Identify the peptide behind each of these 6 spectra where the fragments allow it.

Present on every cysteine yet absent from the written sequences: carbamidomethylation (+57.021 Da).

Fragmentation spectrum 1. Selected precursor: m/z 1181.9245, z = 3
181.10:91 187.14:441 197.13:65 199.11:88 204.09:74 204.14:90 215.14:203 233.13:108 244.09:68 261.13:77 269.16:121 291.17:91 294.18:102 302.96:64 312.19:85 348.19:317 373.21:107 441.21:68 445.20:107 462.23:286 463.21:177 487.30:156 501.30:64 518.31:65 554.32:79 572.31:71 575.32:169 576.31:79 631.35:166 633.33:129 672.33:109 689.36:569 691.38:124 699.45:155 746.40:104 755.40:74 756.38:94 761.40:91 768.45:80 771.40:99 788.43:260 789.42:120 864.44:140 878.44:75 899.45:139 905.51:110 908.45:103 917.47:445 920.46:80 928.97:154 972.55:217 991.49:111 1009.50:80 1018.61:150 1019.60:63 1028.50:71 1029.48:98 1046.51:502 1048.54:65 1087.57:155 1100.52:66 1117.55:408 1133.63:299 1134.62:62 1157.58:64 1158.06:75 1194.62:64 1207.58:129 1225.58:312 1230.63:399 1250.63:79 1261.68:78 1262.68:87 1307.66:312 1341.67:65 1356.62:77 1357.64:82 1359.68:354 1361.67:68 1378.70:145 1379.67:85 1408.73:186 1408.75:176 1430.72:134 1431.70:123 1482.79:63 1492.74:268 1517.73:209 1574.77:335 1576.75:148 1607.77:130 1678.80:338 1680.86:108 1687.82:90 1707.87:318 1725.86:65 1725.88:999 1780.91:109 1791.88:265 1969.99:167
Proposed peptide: TIGTKPVAHIDQFTTDMLGSAELAEEVNLNGSGK
Confidence: very high, 99%
Fragment annotation:
- b16, 1725.88
- y7, 689.36
- y10, 1046.51
- y9, 917.47
- a2, 187.14
- y11, 1117.55
- y12, 1230.63
- y13, 1359.68
- y16, 1574.77
- b16-H2O, 1707.87
- y4, 348.19
- b11, 1133.63
- y5, 462.23
- y8, 788.43
- y15, 1517.73
- b2, 215.14
- b13, 1408.75
- y6, 575.32
- b18, 1969.99
- b12^2, 631.35
- b17^2, 928.97
- b10, 1018.61
- b26^2, 1378.70
- y9-H2O, 899.45
- y14, 1430.72
- int. PVAHID, 633.33
- b9, 905.51
- y7-NH3, 672.33
- y5-NH3, 445.20
- b4, 373.21
- b14-H2O^2, 746.40
- y8-NH3, 771.40
- y10-NH3, 1029.48
- y3, 291.17
- y17, 1687.82
- y2, 204.14
- b12 13C, 1262.68
- y26-H2O^2, 1379.67
- b8, 768.45
- b17-NH3^2, 920.46
- b12, 1261.68
- b14^2, 755.40
- y10-H2O, 1028.50
- int. DQ, 244.09
- y11-NH3, 1100.52
- b20-H2O^2, 1048.54
- b2-H2O, 197.13
- int. PVAHI, 518.31
- y13-H2O, 1341.67
- b5, 501.30
- b22^2, 1157.58

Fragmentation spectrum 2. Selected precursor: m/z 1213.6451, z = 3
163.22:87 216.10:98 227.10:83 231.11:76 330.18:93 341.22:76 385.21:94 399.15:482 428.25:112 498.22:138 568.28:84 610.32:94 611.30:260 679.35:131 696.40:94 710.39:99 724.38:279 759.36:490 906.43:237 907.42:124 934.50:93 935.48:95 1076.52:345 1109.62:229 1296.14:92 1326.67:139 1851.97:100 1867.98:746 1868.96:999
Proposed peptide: FTVSSSQLVVPEGDVLIPLSLMHIAVFPNAQSDK
Confidence: low, 60%
Fragment annotation:
- y17, 1867.98
- y7, 759.36
- int. PEGD, 399.15
- y10, 1076.52
- int. PEGDVL, 611.30
- y8, 906.43
- y12, 1326.67
- int. PEGDV, 498.22
- int. PLSLMH, 679.35
- int. SQLV, 428.25
- b18-NH3, 1851.97
- int. GDVL, 385.21
- y17^2, 934.50
- b3-H2O, 330.18
- int. QLV, 341.22
- b2-H2O, 231.11

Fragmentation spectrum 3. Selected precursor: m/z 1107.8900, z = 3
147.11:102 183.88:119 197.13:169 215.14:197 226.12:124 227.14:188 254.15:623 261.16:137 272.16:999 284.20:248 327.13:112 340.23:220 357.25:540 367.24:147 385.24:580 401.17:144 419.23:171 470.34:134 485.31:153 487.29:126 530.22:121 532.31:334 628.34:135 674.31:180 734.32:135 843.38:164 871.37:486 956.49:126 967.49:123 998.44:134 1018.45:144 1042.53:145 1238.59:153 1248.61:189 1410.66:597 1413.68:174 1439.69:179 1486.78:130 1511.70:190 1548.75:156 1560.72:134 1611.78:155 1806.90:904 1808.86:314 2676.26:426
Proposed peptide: ITGLLFPTSDFWHPVVTPALMCMSQMLTK
Confidence: high, 90%
Fragment annotation:
- b3, 272.16
- y16, 1806.90
- b3-H2O, 254.15
- y12, 1410.66
- b4, 385.24
- a4, 357.25
- int. GLL, 284.20
- b2, 215.14
- y13, 1511.70
- b2-H2O, 197.13
- b4-H2O, 367.24
- int. PTSD, 401.17
- int. LF, 261.16
- y8, 998.44
- b17^2, 956.49
- y1, 147.11

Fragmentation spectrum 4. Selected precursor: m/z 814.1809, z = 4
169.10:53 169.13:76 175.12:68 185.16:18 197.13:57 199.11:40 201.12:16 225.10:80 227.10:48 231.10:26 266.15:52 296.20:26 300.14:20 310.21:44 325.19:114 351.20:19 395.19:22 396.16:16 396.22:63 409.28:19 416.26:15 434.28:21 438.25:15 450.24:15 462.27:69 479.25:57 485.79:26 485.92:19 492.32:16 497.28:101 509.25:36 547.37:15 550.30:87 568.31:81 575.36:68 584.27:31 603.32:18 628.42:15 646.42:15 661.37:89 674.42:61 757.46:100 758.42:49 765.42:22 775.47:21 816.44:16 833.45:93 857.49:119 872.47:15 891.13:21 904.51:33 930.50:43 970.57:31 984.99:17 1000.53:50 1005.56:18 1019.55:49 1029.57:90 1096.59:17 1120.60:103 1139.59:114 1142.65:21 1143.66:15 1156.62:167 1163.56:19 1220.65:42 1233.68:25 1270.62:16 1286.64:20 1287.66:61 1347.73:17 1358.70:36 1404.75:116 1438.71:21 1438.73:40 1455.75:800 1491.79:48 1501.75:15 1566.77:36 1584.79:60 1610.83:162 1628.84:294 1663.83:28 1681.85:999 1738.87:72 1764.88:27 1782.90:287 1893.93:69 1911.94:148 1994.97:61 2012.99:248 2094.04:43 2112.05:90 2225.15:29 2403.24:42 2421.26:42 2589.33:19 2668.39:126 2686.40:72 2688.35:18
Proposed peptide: TAPVQAPPAPVLVTETPEPAMPSGVYRPPGAR
Confidence: very high, 99%
Fragment annotation:
- y16, 1681.85
- y14, 1455.75
- y17, 1782.90
- y19, 2012.99
- y11, 1156.62
- y18, 1911.94
- y26-H2O, 2668.39
- int. PVQ, 325.19
- y11-NH3, 1139.59
- y5, 497.28
- b9, 833.45
- y20, 2112.05
- b11, 1029.57
- b6-H2O, 550.30
- b6, 568.31
- int. PV-CO, 169.13
- y26, 2686.40
- int. PPAPV, 462.27
- y18-H2O, 1893.93
- y1, 175.12
- int. PPAPVL, 575.36
- int. APVQ, 396.22
- y19-H2O, 1994.97
- y12, 1287.66
- y15, 1584.79
- int. PV, 197.13
- int. AP, 169.10
- int. APP, 266.15
- int. PE, 227.10
- int. PVL, 310.21
- y20-H2O, 2094.04
- b10, 930.50
- y23-H2O, 2403.24
- y23, 2421.26
- int. TP, 199.11
- y14-NH3, 1438.73
- y15-H2O, 1566.77
- y13, 1358.70
- y21, 2225.15
- y16-H2O, 1663.83
- y17-H2O, 1764.88
- int. TE, 231.10
- int. PEPA, 395.19
- b12, 1142.65
- int. PAM, 300.14
- b4-H2O, 351.20
- y25, 2589.33
- y14^3, 485.92
- int. PVLV, 409.28
- y7, 816.44
- int. VT, 201.12

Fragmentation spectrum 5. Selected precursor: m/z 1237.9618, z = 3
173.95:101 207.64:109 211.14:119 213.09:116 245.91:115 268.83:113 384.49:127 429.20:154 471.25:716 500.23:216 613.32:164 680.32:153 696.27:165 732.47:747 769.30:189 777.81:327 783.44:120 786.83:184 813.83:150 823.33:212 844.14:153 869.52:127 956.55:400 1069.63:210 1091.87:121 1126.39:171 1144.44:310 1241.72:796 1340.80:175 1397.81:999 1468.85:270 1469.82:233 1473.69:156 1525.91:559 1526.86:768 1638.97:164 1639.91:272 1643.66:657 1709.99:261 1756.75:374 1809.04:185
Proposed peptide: MDGGAGGPGSGDNAPTTEALFVALGAGVTALSHPLLYVK
Confidence: high, 90%
Fragment annotation:
- y13, 1397.81
- y11, 1241.72
- y6, 732.47
- b19, 1643.66
- y8, 956.55
- b20, 1756.75
- b14, 1144.44
- y14, 1468.85
- y17, 1709.99
- int. PTTEA, 500.23
- y9, 1069.63
- b10-H2O, 769.30
- y18, 1809.04
- y12, 1340.80
- int. PTTEAL, 613.32
- y16, 1638.97
- int. PTTE, 429.20
- y7, 869.52
- int. PL, 211.14

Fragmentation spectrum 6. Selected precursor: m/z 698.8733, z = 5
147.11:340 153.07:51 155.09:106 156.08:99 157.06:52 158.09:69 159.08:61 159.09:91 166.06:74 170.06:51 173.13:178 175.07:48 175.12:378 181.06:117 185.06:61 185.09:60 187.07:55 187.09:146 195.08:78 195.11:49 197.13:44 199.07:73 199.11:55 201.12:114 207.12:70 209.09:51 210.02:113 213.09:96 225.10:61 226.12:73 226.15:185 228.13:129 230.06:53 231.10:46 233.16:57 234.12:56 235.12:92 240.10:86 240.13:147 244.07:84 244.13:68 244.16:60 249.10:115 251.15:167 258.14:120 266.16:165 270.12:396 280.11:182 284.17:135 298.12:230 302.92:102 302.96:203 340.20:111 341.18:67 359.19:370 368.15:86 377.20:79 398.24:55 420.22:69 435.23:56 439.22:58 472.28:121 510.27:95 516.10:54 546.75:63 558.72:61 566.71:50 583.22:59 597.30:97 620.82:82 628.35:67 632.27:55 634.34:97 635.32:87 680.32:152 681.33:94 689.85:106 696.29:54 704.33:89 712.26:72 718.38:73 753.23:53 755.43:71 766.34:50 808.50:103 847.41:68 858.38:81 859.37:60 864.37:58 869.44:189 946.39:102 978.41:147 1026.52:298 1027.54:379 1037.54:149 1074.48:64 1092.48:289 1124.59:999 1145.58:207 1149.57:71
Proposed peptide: [-17.0265]-QWECDGENDCHDQSDEAPKNPHCTSPEHK
Confidence: high, 90%
Fragment annotation:
- a2, 270.12
- y1, 147.11
- y9, 1092.48
- b2, 298.12
- b2-H2O, 280.11
- y2-H2O, 266.16
- y8-NH3, 978.41
- y2, 284.17
- y5, 597.30
- y4, 510.27
- W immonium, 159.09
- y7, 858.38
- y9-H2O, 1074.48
- y9^2, 546.75

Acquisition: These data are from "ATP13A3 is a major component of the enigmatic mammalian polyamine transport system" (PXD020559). Species of origin: Cricetulus griseus. Digestion of the proteins employed trypsin. The instrument used was Q Exactive HF. Fragment peaks have been charge-reduced to 1+ wherever their charge could be determined.